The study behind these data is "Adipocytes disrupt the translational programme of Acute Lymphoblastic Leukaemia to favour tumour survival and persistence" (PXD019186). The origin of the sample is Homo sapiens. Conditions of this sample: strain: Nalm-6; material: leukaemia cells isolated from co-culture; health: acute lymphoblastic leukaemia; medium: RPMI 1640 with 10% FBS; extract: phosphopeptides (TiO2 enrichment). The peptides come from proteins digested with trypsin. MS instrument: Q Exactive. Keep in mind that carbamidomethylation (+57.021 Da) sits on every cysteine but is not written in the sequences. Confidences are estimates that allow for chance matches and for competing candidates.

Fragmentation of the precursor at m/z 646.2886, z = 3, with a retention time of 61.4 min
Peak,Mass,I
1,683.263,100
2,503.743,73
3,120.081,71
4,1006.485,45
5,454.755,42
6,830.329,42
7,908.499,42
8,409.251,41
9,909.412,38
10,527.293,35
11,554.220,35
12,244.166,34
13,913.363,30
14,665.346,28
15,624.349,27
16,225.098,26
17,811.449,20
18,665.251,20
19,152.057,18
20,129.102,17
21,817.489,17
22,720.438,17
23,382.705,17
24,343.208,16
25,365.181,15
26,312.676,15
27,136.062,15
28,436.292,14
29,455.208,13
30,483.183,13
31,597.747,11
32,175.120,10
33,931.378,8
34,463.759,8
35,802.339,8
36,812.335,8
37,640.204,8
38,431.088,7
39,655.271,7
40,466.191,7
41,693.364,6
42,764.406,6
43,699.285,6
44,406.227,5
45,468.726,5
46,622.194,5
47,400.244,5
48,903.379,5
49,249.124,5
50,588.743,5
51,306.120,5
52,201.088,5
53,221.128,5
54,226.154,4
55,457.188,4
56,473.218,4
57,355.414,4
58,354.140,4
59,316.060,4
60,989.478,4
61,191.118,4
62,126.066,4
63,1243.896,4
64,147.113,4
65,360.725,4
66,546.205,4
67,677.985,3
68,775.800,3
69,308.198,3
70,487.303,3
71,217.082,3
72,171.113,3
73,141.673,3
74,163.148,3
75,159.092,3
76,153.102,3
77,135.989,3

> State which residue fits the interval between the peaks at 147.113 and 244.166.
Peak-to-peak difference 97.053; matches proline (P), residue mass 97.053.

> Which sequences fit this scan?
HSEEAEFTPPLKCS[Phospho]PK (99%)

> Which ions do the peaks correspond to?
683.263 is b6, 503.743 is y8++, 120.081 is immonium F, 1006.485 is y8, 454.755 is y8-H3PO4++, 830.329 is b7, 908.499 is y8-H3PO4, 554.220 is b5, 244.166 is y2, 913.363 is b8-H2O, 225.098 is b2, 811.449 is y7-H3PO4, 665.251 is b6-H2O, 129.102 is y1-H2O, 436.292 is int. PPLK, 483.183 is b4, 931.378 is b8, 802.339 is a7, 655.271 is a6, 466.191 is b8++, 699.285 is y5, 406.227 is y7-H3PO4++, 903.379 is a8, 249.124 is int. FT, 201.088 is int. EA, 221.128 is int. FT-CO, 226.154 is y2-H2O, 457.188 is b8-H2O++, 473.218 is y4-H3PO4, 354.140 is b3, 147.113 is y1, 308.198 is int. PPL, 217.082 is int. SE